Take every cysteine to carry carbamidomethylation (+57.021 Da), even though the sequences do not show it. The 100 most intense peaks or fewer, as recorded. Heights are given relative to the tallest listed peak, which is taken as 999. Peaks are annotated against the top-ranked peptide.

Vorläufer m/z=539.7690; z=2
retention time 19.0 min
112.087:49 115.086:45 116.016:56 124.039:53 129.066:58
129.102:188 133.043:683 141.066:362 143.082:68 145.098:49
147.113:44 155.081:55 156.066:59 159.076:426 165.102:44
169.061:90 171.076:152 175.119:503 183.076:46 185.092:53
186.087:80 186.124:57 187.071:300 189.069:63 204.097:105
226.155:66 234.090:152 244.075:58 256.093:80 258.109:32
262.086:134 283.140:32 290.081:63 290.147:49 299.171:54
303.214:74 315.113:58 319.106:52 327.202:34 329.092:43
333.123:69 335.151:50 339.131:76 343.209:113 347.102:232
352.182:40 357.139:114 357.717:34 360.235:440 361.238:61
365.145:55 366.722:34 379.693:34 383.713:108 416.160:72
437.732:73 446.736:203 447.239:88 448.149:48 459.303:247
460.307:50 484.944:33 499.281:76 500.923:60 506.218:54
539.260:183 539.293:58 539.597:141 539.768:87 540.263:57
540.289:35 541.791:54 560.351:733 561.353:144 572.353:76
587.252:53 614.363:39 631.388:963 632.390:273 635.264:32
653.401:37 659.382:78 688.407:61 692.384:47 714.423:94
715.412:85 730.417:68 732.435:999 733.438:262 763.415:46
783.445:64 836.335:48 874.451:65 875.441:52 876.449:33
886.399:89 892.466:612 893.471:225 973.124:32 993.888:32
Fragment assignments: 175.119 y1 +R, 303.214 y2 +K, 360.235 y3 +G, 459.303 y4 +V, 560.351 y5 +T, 631.388 y6 +A, 732.435 y7 +T, 366.722 y7 2+, 892.466 y8 +C, 446.736 y8 2+, 187.071 b2 +GE, 347.102 b3 +C, 448.149 b4 +T, 343.209 y3-NH3, 614.363 y6-NH3, 714.423 y7-H2O, 715.412 y7-NH3, 357.717 y7-H2O 2+, 874.451 y8-H2O, 875.441 y8-NH3, 437.732 y8-H2O 2+, 169.061 b2-H2O, 329.092 b3-H2O, 886.399 b9-H2O, 159.076 a2, 319.106 a3, 539.768 parent 2+, 186.124 GK internal, 234.090 CT-CO internal, 244.075 CT-H2O internal, 262.086 CT internal, 290.081 EC internal, 315.113 CTA-H2O internal, 333.123 CTA internal, 112.087 immonium R-NH3, 133.043 immonium C(cam), 361.238 y3 isotope, 447.239 y8 2+ isotope, 460.307 y4 isotope, 561.353 y5 isotope, 632.390 y6 isotope, 733.438 y7 isotope, 876.449 y8-NH3 isotope, 893.471 y8 isotope
Candidate sequences:
- GECTATVGKR, 99%
Modified residues: only the fixed ones
Bonds covered: 8 of 9
Organism: Homo sapiens

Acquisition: The sample is from Homo sapiens. Recorded for this sample: clinical group: histologically normal; time: adult; material: gallbladder; extract: basic reversed-phase peptide fractionation; method: basic reversed-phase fractionation, LTQ Orbitrap Elite; fraction: 12. Spectra were acquired by HCD fragmentation.